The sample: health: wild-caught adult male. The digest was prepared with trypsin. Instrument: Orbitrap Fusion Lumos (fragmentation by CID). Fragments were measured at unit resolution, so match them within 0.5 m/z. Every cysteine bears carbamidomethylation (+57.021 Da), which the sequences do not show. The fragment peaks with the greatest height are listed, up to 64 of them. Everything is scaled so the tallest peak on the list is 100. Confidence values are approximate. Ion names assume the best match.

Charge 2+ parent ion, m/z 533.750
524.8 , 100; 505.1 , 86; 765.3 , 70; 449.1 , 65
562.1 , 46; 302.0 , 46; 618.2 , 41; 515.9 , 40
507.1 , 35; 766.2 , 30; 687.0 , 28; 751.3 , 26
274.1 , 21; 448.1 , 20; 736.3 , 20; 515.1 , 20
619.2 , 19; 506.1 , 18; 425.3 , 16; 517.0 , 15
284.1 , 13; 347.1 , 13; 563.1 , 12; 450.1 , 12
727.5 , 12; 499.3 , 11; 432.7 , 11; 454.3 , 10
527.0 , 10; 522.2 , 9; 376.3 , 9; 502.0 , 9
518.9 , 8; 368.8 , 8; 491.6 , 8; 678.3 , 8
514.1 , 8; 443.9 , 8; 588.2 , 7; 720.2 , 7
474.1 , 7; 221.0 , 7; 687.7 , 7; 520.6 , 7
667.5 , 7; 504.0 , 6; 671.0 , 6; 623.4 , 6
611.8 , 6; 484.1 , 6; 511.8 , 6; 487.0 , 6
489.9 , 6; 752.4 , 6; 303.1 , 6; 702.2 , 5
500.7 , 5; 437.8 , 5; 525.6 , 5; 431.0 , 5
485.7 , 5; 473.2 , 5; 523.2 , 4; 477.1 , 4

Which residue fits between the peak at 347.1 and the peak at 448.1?
A difference of 101.0 is observed; it matches threonine (T), residue mass 101.0.

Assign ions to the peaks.
| m/z | ion |
|---|---|
| 274.1 | a2 |
| 284.1 | b2-H2O |
| 302.0 | b2 |
| 347.1 | y3 |
| 448.1 | y4 |
| 449.1 | b3 |
| 450.1 | b3 isotope |
| 487.0 | y5-H2O |
| 505.1 | y5 |
| 506.1 | y5 isotope |
| 524.8 | p-H2O²⁺ |
| 562.1 | b4 |
| 563.1 | b4 isotope |
| 618.2 | y6 |
| 702.2 | b6-H2O |
| 720.2 | b6 |
| 765.3 | y7 |
| 766.2 | y7 isotope |

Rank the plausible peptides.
{"DWFLGTGDR": "confident"}

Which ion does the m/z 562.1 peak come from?
The ion b4 accounts for m/z 562.1: the first 4 residues (DWFL), charge 1+.